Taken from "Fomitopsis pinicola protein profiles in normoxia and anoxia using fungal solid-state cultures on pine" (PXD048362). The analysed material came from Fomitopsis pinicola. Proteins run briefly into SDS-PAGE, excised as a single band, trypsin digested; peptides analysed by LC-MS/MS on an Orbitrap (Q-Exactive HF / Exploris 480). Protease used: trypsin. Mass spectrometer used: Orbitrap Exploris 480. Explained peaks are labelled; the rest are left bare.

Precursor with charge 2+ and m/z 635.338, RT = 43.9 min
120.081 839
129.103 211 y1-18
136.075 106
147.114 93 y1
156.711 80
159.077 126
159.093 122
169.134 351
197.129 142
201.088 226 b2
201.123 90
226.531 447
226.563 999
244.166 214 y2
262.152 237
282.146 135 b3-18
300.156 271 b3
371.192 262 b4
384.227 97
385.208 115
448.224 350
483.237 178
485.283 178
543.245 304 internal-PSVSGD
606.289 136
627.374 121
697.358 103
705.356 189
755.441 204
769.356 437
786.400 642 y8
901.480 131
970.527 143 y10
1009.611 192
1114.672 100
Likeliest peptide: EAVAIPSVSGDPK (prob. 0.99)
Modified residues: none
Chemical formula: C55H92N14O20
Calculated monoisotopic mass: 1268.6612 Da
Share of listed intensity explained: 29%
Bond coverage: 6 of 12
Precursor neutral mass: 1268.661 Da
Order taken from the database: E1-A2, P6-D11